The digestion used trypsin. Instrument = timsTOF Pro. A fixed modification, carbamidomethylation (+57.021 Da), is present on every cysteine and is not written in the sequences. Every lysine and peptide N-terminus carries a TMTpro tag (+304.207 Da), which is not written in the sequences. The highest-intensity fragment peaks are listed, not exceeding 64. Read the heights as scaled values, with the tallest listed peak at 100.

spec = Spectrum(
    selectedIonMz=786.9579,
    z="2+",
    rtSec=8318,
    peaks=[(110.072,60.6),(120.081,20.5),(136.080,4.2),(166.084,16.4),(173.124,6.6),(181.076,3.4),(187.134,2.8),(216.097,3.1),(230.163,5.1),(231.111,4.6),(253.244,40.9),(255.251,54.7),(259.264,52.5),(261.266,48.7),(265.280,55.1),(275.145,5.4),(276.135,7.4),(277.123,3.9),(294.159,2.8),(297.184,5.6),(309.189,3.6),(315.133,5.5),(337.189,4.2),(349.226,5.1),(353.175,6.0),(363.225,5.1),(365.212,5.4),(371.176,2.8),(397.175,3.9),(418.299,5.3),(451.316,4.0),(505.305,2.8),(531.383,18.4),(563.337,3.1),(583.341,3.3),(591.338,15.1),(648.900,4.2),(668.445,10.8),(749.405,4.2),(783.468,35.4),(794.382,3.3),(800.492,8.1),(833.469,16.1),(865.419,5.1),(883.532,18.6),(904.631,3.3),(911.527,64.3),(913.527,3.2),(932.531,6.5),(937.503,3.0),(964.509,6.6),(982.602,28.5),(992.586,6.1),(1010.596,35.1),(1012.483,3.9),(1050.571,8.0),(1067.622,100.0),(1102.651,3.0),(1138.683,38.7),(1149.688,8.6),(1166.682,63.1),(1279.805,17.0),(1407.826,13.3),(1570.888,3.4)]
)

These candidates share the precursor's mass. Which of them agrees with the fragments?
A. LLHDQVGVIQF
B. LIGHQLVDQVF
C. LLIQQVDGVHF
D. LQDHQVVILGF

A, LLHDQVGVIQF.

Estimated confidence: high, 99%
Explained peaks:
166.084: y_1
418.299: b_1
531.383: b_2
668.445: b_3
783.468: b_4
911.527: b_5
1010.596: b_6
1067.622: b_7
1166.682: b_8
1407.826: b_10
276.135: y_2-H2O
992.586: b_6-H2O
883.532: a_5
982.602: a_6
1138.683: a_8
110.072: imm. H
120.081: imm. F